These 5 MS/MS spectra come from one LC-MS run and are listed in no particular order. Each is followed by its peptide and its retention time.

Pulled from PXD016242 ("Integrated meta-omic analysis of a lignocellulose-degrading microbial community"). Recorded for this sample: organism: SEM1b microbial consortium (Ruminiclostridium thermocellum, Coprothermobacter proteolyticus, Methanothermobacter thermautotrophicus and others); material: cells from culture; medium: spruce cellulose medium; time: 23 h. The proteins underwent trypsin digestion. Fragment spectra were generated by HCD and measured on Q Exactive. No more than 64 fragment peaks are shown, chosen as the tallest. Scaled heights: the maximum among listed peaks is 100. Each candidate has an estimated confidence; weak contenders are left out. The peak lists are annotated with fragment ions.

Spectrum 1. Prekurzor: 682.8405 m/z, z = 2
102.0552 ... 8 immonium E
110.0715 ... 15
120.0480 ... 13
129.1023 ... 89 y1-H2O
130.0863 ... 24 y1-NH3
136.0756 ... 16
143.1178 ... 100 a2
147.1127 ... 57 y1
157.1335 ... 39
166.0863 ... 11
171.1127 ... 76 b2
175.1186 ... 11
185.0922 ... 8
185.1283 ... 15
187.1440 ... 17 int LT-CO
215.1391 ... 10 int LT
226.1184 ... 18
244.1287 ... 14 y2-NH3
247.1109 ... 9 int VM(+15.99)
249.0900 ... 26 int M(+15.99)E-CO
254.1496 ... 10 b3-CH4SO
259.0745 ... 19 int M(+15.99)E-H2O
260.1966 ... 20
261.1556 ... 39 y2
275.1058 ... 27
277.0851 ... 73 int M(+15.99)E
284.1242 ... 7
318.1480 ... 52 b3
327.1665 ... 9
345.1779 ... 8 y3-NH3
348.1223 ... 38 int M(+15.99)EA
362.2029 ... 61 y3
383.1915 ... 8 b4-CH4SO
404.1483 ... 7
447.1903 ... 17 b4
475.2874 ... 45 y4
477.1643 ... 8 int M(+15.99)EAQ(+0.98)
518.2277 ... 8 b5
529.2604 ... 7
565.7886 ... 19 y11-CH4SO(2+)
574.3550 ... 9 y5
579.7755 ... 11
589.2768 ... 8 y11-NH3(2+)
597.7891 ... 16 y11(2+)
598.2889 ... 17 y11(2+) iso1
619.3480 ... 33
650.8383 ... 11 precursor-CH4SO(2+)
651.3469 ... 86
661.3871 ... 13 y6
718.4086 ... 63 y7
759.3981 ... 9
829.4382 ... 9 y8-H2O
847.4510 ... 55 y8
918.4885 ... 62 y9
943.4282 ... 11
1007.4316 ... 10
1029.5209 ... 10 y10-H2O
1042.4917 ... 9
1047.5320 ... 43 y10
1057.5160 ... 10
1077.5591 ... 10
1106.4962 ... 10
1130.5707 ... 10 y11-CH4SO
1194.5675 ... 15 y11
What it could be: {"AVM(+15.99)EAQ(+0.98)GSVLTNK": "99%"}
RT: 18.2 min

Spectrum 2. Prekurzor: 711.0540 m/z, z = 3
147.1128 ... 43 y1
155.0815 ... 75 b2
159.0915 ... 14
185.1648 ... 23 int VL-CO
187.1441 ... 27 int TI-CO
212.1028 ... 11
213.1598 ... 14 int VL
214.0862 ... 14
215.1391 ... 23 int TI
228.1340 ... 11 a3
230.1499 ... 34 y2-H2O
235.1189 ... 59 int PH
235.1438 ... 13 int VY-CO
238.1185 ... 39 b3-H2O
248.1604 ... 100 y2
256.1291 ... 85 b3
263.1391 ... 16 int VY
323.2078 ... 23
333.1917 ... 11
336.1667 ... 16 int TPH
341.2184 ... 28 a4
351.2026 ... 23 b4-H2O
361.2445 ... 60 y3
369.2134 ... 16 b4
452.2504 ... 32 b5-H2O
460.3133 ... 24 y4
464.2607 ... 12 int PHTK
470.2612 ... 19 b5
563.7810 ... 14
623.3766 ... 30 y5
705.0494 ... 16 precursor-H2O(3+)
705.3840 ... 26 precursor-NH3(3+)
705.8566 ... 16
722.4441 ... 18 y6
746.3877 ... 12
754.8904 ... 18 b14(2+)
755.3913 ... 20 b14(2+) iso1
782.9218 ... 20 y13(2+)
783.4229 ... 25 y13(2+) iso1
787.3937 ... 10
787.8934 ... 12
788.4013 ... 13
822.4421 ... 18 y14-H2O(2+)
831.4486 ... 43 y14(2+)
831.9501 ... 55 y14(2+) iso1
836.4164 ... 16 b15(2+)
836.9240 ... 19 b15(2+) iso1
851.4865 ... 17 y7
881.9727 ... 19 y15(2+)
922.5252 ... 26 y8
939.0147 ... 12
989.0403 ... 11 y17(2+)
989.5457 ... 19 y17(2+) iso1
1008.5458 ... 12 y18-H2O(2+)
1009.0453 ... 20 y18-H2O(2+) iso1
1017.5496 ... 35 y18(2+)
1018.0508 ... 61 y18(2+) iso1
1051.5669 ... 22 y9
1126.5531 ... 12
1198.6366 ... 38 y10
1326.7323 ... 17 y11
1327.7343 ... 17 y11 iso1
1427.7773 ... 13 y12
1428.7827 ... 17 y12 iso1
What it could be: {"PGTITPHTKFEAEVYVLTK": "99%"}
RT: 32.6 min

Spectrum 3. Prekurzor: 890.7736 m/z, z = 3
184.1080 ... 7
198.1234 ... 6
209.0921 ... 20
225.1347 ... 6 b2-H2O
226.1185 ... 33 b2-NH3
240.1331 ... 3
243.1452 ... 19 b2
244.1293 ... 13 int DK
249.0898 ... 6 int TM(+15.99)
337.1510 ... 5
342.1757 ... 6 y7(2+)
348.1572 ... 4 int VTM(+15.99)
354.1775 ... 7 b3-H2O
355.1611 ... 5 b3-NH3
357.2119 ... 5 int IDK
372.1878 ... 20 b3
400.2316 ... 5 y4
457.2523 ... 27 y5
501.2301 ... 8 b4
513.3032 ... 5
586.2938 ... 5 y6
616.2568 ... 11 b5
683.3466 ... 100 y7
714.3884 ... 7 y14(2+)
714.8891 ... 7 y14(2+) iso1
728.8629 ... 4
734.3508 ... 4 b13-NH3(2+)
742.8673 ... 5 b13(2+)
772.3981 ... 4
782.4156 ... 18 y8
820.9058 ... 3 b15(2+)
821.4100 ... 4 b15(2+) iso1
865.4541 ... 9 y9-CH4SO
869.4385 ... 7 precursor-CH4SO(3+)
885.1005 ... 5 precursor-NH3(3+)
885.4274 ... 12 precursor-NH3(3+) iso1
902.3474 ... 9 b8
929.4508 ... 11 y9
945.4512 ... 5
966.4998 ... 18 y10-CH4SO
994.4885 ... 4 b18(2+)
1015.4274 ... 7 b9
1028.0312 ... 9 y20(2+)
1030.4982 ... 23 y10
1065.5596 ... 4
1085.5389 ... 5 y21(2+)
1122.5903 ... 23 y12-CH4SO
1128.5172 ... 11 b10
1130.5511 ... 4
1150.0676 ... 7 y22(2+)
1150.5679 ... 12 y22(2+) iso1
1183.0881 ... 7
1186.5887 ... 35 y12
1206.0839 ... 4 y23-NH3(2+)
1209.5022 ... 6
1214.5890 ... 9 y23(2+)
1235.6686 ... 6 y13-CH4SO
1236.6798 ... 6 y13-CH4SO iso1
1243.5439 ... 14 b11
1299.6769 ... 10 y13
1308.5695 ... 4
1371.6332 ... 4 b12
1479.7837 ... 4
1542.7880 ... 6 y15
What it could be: {"NKEEN(+0.98)GNDLIDKIGVTM(+15.99)VPEGPAGR": "99%"}
RT: 34.5 min

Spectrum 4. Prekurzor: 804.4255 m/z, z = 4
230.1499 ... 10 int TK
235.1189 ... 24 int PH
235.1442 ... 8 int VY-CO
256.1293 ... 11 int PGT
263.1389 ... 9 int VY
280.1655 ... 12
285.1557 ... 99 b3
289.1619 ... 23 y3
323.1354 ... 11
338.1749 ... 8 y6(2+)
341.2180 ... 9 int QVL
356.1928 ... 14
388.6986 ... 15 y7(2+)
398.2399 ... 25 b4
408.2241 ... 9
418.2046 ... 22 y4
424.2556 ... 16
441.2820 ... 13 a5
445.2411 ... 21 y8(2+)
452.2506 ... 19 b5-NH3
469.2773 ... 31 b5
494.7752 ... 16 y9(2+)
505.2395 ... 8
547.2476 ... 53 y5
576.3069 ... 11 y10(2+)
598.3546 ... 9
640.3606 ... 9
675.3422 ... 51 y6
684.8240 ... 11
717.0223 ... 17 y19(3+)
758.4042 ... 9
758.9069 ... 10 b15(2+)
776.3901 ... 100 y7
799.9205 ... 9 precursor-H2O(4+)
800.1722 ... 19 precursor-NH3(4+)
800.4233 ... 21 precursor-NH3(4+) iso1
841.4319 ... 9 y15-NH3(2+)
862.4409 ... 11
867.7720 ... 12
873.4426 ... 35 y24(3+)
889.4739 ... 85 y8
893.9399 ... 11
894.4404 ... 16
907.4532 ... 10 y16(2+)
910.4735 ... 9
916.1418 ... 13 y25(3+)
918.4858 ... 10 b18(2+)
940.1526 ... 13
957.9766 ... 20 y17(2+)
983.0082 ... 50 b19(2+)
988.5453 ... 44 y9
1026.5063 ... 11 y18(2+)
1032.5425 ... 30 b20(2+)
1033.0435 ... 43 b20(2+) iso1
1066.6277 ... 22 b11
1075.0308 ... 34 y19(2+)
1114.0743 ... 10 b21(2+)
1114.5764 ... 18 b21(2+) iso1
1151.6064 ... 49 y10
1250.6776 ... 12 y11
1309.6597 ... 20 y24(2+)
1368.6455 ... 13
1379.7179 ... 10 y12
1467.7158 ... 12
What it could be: {"GQVLAKPGTITPHTN(+0.98)FTAEVYVLTKEEGGR": "98%"}
RT: 39.1 min

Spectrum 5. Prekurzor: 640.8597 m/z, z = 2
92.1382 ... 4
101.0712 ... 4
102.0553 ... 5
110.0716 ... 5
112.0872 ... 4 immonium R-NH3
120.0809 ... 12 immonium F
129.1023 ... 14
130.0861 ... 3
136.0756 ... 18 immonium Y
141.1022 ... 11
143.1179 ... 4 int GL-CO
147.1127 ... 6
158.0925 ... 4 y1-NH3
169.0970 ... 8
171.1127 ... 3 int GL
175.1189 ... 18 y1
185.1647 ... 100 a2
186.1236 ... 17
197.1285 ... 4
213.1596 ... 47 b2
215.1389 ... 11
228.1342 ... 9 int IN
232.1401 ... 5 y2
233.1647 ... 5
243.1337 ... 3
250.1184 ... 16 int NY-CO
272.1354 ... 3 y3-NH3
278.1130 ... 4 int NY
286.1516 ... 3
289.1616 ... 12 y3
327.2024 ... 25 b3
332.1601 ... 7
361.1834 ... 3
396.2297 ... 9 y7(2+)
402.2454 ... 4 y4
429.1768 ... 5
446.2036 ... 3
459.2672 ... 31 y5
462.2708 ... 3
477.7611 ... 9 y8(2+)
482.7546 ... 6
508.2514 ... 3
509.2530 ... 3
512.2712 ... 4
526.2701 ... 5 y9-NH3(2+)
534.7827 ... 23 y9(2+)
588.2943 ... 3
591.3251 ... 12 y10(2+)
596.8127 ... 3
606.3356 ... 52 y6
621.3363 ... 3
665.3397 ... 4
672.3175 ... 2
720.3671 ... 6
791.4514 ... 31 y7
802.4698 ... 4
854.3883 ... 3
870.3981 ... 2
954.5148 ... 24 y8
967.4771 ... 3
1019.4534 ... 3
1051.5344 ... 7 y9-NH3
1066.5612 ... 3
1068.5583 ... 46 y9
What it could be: {"VINYK(+57.02)FGLGGR": "90%"}
RT: 26.5 min